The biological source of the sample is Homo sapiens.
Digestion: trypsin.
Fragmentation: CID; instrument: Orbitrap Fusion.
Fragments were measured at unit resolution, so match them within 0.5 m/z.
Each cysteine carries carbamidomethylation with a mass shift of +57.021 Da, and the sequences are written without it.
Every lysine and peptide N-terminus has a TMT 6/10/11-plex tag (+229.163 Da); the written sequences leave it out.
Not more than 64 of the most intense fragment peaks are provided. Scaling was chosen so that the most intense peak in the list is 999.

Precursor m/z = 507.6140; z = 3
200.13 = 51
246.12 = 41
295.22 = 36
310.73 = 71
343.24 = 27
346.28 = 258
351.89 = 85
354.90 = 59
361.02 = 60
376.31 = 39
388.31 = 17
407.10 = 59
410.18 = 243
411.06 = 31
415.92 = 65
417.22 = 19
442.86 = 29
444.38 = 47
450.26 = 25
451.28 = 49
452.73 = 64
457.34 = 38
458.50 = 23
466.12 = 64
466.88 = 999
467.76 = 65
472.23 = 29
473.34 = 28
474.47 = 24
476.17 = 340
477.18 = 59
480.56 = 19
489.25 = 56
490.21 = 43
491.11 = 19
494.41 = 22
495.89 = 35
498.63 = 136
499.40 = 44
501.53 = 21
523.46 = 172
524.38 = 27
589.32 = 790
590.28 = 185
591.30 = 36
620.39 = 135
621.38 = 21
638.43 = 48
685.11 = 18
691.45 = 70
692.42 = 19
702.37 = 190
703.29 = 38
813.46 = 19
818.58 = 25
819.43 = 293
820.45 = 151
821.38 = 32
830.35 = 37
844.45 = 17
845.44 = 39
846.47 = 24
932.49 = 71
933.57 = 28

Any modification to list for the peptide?
None to report.

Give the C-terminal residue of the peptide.
The residue is arginine (R).

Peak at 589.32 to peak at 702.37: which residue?
The two peaks differ by 113.05; this matches leucine or isoleucine (L/I), residue mass 113.08.

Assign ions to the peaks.
y8^2+ (466.88), b3 (589.32), y7 (819.43), y6^2+ (346.28), y7^2+ (410.18), b4 (702.37), y7 M+1 (820.45), b4^2+ (351.89), y8 (932.49), y6 (691.45), b4 M+1 (703.29), y8 M+1 (933.57), y6 M+1 (692.42)

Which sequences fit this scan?
MIDIQTRMAGR
How sure: strong

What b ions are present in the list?
b3 and b4.

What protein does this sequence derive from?
18S rRNA (guanine-N(7))-methyltransferase (BUD23, O43709), residues 32 to 42.

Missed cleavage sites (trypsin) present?
1: after R7.

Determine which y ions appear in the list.
y6, y7 and y8.